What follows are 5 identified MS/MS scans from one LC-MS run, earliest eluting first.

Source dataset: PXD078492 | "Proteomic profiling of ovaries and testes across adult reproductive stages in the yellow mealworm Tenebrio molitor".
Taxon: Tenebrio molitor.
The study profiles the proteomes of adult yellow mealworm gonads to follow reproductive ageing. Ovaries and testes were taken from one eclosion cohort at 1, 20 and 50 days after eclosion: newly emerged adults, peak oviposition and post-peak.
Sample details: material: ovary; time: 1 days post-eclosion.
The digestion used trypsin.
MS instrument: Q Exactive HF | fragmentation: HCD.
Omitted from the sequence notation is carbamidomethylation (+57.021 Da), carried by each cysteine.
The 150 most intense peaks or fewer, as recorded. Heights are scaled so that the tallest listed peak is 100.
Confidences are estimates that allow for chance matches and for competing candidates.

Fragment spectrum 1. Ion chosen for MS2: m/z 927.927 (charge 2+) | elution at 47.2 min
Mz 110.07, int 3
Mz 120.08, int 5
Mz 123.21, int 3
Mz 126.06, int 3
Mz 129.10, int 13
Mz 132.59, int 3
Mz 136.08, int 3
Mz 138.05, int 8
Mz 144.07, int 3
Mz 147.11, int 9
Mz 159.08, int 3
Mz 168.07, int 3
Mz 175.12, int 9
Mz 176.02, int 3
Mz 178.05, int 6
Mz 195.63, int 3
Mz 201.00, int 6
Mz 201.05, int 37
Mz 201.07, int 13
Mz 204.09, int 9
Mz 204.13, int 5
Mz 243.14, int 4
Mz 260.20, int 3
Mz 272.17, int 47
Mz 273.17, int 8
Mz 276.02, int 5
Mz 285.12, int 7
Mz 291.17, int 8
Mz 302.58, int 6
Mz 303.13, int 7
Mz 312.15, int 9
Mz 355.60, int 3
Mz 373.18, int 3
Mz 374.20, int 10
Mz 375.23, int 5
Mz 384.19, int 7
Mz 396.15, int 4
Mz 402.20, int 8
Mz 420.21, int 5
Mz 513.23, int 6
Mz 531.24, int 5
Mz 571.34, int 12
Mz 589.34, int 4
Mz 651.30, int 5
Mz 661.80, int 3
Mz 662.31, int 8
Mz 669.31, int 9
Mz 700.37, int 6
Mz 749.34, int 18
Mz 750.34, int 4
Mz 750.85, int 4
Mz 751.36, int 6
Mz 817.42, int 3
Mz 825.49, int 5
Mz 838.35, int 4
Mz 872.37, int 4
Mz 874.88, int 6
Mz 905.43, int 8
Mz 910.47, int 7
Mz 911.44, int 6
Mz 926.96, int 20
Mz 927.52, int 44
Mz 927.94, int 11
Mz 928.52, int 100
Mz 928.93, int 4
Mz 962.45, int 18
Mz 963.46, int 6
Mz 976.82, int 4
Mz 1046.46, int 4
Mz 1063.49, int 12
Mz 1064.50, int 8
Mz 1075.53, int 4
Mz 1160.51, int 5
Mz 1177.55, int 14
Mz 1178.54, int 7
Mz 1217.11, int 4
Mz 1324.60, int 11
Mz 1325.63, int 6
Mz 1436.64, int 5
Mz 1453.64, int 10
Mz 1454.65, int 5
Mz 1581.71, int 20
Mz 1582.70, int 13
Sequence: TGSGVEFNTGGVSNQESGK
Assignment confidence: 0.99
Other candidates: none close
PTMs: none
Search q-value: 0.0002
Observed mass: 1853.839 Da
Labelled peaks: y1 +K 147.11; y2 +G 204.13; y3 +S 291.17; y4 +E 420.21; y6 +NQ 662.31; y7 +S 749.34; y9 +GV 905.43; y10 +G 962.45; y11 +T 1063.49; y12 +N 1177.55; y13 +F 1324.60; y14 +E 1453.64; b2 +TG 159.08; b4 +SG 303.13; b5 +V 402.20; b6 +E 531.24; y1-H2O 129.10; y11-NH3 1046.46; y12-NH3 1160.51; y14-NH3 1436.64; b4-H2O 285.12; b5-H2O 384.19; b6-H2O 513.23; a5 374.20; imm(F) 120.08; y7+i 750.34; y10+i 963.46; y11+i 1064.50; y12+i 1178.54; y14+i 1454.65

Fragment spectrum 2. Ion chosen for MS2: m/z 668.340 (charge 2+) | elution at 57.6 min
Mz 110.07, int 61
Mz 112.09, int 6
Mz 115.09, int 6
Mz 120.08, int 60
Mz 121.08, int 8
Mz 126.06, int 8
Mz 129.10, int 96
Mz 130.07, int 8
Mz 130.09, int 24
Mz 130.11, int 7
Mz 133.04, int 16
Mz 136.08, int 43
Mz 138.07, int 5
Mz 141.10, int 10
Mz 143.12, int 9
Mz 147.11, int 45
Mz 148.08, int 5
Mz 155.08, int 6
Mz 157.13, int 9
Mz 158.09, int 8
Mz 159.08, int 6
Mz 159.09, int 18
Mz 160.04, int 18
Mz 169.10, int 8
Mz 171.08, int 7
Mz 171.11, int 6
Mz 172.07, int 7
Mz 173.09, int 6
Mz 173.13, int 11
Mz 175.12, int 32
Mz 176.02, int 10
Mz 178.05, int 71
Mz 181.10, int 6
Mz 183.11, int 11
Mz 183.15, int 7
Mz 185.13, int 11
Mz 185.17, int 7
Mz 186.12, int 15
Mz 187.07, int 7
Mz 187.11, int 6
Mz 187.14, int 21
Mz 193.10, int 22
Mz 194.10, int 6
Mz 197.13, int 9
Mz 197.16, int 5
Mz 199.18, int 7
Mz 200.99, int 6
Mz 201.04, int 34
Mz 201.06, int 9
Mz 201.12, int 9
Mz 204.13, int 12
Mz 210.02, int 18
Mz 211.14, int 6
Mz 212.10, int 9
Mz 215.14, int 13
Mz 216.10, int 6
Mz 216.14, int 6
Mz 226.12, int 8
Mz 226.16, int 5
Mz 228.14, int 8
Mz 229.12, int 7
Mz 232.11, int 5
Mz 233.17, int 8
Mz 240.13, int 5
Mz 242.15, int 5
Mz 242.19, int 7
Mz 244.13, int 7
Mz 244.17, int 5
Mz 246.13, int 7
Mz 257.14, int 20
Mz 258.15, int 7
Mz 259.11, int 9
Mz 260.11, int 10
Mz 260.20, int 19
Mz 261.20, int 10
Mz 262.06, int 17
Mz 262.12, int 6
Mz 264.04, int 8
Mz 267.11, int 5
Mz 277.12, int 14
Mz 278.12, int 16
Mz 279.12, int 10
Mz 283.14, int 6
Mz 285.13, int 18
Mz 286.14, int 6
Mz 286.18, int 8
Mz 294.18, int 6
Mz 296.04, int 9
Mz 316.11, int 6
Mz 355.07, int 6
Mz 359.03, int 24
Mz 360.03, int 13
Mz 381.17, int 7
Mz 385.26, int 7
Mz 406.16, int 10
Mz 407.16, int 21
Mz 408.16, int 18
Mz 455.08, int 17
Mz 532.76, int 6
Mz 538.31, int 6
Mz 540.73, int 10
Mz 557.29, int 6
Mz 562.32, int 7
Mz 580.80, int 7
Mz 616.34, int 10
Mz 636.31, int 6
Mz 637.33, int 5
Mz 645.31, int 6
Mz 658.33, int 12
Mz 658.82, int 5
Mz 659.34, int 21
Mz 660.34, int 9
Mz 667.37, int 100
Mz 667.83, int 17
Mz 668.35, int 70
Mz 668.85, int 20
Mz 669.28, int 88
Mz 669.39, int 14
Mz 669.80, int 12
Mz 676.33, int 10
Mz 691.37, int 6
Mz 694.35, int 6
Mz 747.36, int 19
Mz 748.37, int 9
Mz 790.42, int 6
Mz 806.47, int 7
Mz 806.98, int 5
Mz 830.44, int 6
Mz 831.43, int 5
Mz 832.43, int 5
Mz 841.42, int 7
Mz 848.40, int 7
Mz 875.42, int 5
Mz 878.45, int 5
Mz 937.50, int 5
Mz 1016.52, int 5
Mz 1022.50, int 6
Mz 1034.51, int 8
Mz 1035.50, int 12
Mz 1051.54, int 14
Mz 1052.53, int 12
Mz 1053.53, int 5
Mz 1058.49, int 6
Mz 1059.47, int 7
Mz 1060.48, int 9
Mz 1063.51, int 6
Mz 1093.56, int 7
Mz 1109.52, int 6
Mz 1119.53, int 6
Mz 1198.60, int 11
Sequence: HFNFVENTSLK
Assignment confidence: 0.99
Other candidates: none close
PTMs: none
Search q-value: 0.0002
Observed mass: 1334.665 Da
Labelled peaks: y1 +K 147.11; y2 +L 260.20; y5 +NTS 562.32; y6 +E 691.37; y7 +V 790.42; y8 +F 937.50; y9 +N 1051.54; y10 +F 1198.60; b2 +HF 285.13; b5 +NFV 645.31; y1-H2O 129.10; y1-NH3 130.09; y2-H2O 242.19; y9-NH3 1034.51; b3-H2O 381.17; a2 257.14; imm(H) 110.07; imm(F) 120.08; imm(F)+i 121.08; y1-H2O+i 130.11; b2+i 286.14

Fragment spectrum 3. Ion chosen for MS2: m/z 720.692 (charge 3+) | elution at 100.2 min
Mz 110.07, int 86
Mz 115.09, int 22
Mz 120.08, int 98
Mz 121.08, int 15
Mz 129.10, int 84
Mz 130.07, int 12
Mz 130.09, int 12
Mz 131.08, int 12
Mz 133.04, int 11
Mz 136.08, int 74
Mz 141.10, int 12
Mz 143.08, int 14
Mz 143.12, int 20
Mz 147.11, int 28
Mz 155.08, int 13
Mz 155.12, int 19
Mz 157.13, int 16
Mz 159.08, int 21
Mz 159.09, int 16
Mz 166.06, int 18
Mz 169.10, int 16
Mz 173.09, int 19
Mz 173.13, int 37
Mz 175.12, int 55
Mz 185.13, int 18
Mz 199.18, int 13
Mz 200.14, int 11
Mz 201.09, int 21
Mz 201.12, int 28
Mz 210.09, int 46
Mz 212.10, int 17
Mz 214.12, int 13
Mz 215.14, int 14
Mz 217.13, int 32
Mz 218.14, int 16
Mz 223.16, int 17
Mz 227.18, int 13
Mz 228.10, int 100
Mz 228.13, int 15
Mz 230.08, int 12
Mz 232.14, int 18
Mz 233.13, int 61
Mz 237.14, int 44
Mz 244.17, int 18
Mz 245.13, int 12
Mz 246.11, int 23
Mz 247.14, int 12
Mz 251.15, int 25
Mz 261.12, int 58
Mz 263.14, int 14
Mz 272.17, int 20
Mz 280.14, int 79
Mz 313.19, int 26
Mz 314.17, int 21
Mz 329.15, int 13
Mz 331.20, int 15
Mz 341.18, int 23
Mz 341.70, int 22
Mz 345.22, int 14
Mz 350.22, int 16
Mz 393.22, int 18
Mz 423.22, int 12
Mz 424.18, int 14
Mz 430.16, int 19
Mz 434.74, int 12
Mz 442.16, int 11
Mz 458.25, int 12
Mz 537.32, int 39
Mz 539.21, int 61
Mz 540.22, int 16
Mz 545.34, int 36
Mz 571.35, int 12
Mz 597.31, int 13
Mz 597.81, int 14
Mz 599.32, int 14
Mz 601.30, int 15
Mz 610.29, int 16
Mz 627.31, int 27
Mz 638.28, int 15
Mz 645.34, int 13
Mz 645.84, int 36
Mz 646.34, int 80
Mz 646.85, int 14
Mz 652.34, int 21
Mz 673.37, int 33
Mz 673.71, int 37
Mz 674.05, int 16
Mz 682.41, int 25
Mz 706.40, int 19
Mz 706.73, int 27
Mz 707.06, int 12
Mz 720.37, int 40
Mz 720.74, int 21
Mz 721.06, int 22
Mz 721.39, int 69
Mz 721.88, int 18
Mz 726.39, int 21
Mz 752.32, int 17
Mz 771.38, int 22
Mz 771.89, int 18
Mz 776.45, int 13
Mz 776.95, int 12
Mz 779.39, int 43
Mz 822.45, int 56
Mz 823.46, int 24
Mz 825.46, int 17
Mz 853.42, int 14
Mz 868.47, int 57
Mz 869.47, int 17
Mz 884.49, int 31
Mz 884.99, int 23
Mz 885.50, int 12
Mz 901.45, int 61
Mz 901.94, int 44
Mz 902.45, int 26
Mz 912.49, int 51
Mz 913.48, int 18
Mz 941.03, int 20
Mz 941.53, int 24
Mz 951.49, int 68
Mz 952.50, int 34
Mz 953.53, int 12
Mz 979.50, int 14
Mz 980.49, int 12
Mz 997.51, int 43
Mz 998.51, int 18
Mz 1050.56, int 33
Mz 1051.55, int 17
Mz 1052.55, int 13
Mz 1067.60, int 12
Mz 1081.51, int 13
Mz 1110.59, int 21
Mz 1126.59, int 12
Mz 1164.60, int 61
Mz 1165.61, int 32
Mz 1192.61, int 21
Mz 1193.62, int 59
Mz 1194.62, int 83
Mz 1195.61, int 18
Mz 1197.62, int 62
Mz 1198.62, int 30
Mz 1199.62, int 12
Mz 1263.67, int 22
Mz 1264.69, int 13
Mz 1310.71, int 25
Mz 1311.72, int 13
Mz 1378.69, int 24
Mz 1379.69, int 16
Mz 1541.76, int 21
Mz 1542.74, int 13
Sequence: ASSLPYYDVNVEGLDSFKR
Assignment confidence: 0.99
Other candidates: none close
PTMs: none
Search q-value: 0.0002
Observed mass: 2159.054 Da
Labelled peaks: y1 +R 175.12; y4 +SFK 537.32; y5 +D 652.34; y7 +GL 822.45; y8 +E 951.49; y9 +V 1050.56; y10 +N 1164.60; y11 +V 1263.67; y12 +D 1378.69; y13 +Y 1541.76; y13²⁺ 771.38; y15²⁺ +PY 901.45; b2 +AS 159.08; b3 +S 246.11; y3-NH3²⁺ 217.13; b3-H2O 228.10; b4-H2O 341.18; b6-H2O 601.30; a2 131.08; internal VNV 313.19; internal DVN 329.15; internal YYD 442.16; internal PYYD 539.21; internal PYYDV 638.28; imm(F) 120.08; imm(Y) 136.08; imm(F)+i 121.08; internal PYYD+i 540.22; y13²⁺+i 771.89; y8+i 952.50; y10+i 1165.61; y12+i 1379.69
Probably mixed in: AENDVSVVGFFEK [z=2] - y1 147.11; b2 201.09; b4 430.16; y5 627.31; y6 726.39; y8 912.49

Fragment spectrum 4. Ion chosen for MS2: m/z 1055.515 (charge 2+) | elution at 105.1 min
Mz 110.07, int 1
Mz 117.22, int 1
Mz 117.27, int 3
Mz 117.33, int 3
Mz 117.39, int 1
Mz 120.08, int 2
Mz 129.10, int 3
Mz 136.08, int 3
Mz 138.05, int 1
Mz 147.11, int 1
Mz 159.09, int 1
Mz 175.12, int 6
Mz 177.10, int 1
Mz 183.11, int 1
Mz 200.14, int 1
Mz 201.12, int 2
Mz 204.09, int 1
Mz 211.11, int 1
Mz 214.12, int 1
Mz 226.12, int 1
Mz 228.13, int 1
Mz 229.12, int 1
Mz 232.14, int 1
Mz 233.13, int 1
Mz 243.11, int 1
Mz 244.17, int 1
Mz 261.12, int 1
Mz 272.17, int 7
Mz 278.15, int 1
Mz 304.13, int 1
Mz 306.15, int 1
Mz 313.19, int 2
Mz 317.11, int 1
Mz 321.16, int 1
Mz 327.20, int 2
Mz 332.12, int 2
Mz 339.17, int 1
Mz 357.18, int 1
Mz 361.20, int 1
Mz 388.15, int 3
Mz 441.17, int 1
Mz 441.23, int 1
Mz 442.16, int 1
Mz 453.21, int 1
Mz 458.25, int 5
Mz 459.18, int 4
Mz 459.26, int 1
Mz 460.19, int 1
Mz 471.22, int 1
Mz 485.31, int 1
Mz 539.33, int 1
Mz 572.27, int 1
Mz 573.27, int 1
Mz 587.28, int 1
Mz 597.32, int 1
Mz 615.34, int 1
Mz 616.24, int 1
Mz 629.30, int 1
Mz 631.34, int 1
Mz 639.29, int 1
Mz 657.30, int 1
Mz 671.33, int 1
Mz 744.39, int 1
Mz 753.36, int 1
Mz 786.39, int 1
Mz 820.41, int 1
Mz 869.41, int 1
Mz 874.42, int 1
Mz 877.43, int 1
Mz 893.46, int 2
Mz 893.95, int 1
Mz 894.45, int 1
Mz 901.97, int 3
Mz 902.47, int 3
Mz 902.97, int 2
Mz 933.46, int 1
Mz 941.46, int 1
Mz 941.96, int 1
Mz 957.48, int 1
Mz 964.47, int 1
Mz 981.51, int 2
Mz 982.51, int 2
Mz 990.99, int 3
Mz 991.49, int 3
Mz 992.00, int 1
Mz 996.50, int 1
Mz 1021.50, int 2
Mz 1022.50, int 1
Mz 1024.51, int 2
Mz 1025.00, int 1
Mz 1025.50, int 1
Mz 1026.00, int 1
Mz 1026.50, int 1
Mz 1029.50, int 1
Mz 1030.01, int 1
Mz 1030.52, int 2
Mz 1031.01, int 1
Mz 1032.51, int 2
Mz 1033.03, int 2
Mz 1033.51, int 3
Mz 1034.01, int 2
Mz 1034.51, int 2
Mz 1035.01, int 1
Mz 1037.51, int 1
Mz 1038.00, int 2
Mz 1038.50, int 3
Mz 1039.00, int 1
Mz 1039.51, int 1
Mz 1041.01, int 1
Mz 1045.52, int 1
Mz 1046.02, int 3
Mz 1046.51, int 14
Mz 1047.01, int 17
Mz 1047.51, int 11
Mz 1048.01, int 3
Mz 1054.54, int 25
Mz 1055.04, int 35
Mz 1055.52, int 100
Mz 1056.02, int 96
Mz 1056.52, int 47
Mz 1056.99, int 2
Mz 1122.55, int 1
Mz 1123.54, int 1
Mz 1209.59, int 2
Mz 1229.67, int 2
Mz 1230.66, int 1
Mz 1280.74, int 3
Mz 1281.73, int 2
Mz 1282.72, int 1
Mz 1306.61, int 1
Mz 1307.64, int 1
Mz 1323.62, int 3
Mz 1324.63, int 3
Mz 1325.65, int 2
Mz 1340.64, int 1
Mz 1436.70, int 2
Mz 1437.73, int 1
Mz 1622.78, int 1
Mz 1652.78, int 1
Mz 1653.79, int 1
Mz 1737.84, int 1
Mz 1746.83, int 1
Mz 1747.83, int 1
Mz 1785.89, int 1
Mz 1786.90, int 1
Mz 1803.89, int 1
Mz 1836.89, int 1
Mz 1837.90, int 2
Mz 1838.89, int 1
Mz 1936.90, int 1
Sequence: EVQNWLNSTGGYFRPWR
Assignment confidence: 0.99
Other candidates: none close
PTMs: none
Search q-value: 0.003
Observed mass: 2109.015 Da
Labelled peaks: y1 +R 175.12; y2 +W 361.20; y3 +P 458.25; y7 981.51; y11 1340.64; y13²⁺ +WL 820.41; y14²⁺ +N 877.43; y15²⁺ +Q 941.46; y16²⁺ +V 990.99; b2 +EV 229.12; b3 +Q 357.18; b4 +N 471.22; b5 +W 657.30; b14 1652.78; y4-NH3 597.32; y5-NH3 744.39; y7-NH3 964.47; y8-NH3 1021.50; y9-NH3 1122.55; y10-NH3 1209.59; y11-NH3 1323.62; y12-NH3 1436.70; y13-NH3 1622.78; b2-H2O 211.11; b3-H2O 339.17; b4-H2O 453.21; b5-H2O 639.29; a2 201.12; a5 629.30; parent-H2O²⁺ 1046.51; parent²⁺ 1055.52; imm(F) 120.08; imm(Y) 136.08; imm(W) 159.09; y3+i 459.26; y15²⁺+i 941.96; y7+i 982.51; y16²⁺+i 991.49; y16²⁺+2i 992.00; y8-NH3+i 1022.50; parent-H2O²⁺+i 1047.01; parent-H2O²⁺+2i 1047.51; parent-H2O²⁺+3i 1048.01; parent²⁺+i 1056.02; parent²⁺+2i 1056.52; y11-NH3+i 1324.63; b14+i 1653.79

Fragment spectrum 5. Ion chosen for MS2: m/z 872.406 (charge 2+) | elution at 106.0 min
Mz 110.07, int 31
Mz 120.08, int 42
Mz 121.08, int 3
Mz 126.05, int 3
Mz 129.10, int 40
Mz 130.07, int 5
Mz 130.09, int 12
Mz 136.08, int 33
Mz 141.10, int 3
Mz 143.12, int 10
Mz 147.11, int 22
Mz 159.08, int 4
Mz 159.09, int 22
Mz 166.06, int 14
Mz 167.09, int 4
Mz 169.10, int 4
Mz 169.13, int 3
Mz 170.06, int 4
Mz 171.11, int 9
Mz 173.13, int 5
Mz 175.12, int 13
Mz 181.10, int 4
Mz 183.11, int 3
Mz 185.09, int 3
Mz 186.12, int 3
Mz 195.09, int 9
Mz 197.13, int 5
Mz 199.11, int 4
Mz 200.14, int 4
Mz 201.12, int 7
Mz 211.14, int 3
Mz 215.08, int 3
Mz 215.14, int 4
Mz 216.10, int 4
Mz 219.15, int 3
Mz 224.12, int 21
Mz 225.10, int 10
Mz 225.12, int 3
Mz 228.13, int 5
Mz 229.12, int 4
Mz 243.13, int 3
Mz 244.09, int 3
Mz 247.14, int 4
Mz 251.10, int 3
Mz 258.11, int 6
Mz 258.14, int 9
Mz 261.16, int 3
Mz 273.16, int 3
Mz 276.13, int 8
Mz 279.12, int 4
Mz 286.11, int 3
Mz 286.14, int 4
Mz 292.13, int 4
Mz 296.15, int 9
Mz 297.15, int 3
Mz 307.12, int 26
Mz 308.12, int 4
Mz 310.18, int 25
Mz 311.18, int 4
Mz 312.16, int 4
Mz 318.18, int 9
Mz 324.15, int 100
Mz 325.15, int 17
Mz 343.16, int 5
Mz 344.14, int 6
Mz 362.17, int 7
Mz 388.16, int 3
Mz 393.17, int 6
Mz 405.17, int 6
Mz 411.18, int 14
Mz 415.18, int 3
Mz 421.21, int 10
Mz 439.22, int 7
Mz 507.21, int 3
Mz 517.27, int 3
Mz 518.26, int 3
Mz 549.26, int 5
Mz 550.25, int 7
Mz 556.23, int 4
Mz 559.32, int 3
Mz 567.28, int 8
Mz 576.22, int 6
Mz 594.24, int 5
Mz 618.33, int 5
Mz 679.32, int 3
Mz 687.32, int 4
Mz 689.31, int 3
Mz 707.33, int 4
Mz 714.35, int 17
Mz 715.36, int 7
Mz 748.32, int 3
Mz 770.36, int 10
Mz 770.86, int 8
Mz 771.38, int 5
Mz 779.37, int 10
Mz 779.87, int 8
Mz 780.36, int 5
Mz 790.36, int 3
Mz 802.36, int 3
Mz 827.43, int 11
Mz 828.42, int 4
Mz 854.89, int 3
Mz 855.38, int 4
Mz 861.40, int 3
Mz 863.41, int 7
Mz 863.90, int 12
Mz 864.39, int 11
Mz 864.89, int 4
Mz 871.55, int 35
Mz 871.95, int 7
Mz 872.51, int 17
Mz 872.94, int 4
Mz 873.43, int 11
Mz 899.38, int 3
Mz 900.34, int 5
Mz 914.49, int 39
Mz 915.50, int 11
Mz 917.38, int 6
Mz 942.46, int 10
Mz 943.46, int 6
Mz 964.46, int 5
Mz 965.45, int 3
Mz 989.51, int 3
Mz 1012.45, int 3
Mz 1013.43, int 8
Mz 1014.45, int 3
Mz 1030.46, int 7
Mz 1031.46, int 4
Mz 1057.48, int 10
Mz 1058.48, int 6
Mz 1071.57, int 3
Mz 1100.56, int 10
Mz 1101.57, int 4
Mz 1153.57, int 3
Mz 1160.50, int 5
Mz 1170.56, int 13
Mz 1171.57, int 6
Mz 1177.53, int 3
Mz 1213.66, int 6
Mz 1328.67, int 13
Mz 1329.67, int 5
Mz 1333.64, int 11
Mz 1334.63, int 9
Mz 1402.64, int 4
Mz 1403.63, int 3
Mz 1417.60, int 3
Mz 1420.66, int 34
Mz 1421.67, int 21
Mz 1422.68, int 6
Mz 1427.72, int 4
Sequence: WHSYIDDIFQEYK
Assignment confidence: 0.99
Other candidates: none close
PTMs: none
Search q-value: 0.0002
Observed mass: 1742.797 Da
Labelled peaks: y1 +K 147.11; y2 +Y 310.18; y3 +E 439.22; y4 +Q 567.28; y5 +F 714.35; y6 +I 827.43; y7 +D 942.46; y8 +D 1057.48; y9 +I 1170.56; y10 +Y 1333.64; y11 +S 1420.66; y12²⁺ +H 779.37; b2 +WH 324.15; b3 +S 411.18; b5 +YI 687.32; b6 +D 802.36; b7 +D 917.38; b8 +I 1030.46; b9 +F 1177.53; y1-H2O 129.10; y1-NH3 130.09; y3-H2O 421.21; y4-H2O 549.26; y4-NH3 550.25; y11-H2O 1402.64; y12-H2O²⁺ 770.36; b3-H2O 393.17; b4-H2O 556.23; b7-H2O 899.38; b8-H2O 1012.45; b11-NH3 1417.60; b12-H2O²⁺ 790.36; a2 296.15; parent-NH3²⁺ 863.90; internal ID-CO 201.12; internal HS 225.10; internal ID 229.12; internal SY 251.10; internal QE 258.11; internal IF 261.16; internal FQ 276.13; internal IDD 344.14; internal HSY 388.16; internal YIDD 507.21; internal IFQE 518.26; imm(H) 110.07; imm(F) 120.08; imm(Y) 136.08; imm(W) 159.09; imm(F)+i 121.08; a2+i 297.15; y2+i 311.18; b2+i 325.15; y12-H2O²⁺+i 770.86; y12²⁺+i 779.87; y6+i 828.42; y7+i 943.46; b8+i 1031.46; y8+i 1058.48; y9+i 1171.57; y10+i 1334.63; y11-H2O+i 1403.63; y11+i 1421.67; y11+2i 1422.68